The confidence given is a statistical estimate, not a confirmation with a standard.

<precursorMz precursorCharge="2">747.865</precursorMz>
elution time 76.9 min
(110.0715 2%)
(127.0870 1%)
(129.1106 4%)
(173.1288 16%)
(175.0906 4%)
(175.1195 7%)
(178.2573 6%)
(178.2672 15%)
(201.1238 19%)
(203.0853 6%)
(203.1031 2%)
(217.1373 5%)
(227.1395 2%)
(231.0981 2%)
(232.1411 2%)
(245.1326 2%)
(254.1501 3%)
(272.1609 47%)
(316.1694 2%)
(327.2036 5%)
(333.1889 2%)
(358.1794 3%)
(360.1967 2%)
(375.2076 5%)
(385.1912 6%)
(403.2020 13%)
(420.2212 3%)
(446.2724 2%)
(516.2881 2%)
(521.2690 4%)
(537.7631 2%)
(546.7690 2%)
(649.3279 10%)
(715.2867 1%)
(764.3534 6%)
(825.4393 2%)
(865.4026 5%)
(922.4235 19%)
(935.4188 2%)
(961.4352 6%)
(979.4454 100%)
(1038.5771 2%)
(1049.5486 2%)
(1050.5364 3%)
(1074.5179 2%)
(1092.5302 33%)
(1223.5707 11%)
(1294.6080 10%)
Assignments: 173.13 = a2+; 175.09 = AM-CO internal; 175.12 = y1+; 201.12 = b2+; 203.09 = AM internal; 217.14 = MI-CO internal; 232.14 = y2+; 245.13 = MI internal; 254.15 = b3-H2O+; 272.16 = b3+; 316.17 = IAM internal; 333.19 = y3+; 375.21 = a4+; 385.19 = b4-H2O+; 403.20 = b4+; 420.22 = y4+; 516.29 = b5+; 521.27 = y5+; 537.76 = y11-H2O++; 546.77 = y11++; 649.33 = y6+; 764.35 = y7+; 865.40 = y8+; 922.42 = y9+; 961.44 = y10-H2O+; 979.45 = y10+; 1074.52 = y11-H2O+; 1092.53 = y11+; 1223.57 = y12+; 1294.61 = y13+
Top hit: SIAMIGGTDQTSTGR
Confidence: secure, 99%
Mods: none | Formula: C59H103N19O24S | Bonds covered: 13 of 14 | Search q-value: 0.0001 | Source protein: Probable transcriptional regulator protein, LacI family (RHE_CH03622, Q2K459) | Organism: Rhizobium etli | Observed mass: 1493.715 Da | Order not fixed by the main ion series: S1-I2

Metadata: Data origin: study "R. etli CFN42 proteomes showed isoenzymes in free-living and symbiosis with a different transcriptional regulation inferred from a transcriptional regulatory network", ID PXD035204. The specimen is from Rhizobium etli CFN 42. The sample: strain: CFN42; material: free-living cells; setting: free-living culture; time: 6 h growth; medium: minimal medium with ammonium chloride and succinate. The digest was prepared with trypsin. Spectra were acquired by HCD fragmentation; the instrument was LTQ.